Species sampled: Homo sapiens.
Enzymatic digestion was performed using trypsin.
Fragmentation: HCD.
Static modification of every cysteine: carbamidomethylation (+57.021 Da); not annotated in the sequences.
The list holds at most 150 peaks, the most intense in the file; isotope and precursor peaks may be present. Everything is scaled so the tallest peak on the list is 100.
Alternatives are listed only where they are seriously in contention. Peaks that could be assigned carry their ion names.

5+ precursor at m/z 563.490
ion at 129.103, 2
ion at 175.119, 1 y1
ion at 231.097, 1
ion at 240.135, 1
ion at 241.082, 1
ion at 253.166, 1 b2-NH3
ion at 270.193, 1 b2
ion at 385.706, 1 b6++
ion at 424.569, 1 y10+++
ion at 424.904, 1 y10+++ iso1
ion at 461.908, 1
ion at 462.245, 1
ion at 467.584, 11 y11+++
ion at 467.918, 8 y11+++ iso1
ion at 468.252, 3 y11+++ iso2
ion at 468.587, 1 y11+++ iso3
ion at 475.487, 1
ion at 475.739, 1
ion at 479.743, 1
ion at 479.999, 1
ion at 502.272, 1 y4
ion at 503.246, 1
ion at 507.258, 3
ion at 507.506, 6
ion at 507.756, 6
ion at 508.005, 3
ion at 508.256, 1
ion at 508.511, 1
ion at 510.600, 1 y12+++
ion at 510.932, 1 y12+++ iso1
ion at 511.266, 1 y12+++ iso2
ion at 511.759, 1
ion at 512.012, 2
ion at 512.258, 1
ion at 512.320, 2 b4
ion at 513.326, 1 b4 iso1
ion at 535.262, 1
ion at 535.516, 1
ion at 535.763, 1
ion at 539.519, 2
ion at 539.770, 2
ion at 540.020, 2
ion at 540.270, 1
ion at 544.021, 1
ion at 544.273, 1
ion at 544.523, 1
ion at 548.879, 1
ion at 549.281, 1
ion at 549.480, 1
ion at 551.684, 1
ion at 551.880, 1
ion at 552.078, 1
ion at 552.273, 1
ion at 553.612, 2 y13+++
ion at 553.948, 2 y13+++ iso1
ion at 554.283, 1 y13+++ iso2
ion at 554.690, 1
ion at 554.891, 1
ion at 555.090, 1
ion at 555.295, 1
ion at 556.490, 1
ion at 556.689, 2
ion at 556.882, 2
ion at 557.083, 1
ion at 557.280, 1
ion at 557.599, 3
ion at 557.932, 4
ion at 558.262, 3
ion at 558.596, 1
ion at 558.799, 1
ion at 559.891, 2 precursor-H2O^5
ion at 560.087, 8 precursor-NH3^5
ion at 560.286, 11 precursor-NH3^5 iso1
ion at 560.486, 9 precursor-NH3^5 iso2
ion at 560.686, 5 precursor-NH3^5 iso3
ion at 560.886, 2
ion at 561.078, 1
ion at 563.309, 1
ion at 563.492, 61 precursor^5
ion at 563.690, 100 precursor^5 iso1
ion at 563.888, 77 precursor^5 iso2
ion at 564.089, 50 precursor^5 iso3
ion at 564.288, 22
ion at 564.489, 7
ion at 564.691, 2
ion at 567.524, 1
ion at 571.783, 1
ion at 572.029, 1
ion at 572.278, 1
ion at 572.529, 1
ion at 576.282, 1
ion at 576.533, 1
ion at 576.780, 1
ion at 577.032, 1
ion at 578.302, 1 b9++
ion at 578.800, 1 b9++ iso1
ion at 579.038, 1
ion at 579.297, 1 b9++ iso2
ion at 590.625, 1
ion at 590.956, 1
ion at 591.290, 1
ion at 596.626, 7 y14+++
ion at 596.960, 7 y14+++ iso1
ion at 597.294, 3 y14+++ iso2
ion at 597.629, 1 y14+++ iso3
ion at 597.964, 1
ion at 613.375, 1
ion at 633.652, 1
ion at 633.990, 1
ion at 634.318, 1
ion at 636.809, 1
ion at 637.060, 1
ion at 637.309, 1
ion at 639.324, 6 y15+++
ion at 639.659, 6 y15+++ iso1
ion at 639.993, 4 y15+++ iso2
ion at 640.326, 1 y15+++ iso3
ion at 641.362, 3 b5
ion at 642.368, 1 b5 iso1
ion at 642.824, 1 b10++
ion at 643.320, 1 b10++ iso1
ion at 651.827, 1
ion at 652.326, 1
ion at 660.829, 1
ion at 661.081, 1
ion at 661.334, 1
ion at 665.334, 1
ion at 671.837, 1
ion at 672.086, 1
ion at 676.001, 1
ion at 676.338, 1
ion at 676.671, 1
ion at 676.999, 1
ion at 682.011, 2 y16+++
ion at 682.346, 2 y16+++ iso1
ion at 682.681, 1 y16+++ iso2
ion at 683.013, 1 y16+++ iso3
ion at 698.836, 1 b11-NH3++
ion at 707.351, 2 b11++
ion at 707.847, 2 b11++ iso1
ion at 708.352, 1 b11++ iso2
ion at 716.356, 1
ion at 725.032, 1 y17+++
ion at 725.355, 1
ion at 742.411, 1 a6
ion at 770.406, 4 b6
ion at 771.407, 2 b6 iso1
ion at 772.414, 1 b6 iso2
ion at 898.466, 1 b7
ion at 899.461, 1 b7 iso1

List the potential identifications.
LRLEEEQKEEEERKAREEQAQR - very strong

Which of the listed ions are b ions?
b2, b4, b5, b6, b7, b9, b10 and b11.

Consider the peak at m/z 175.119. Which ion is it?
At m/z 175.119 the ion is y1, which denotes the last residue (R), charge 1+.

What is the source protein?
DDRGK domain-containing protein 1 (DDRGK1, Q96HY6), residues 163 to 184.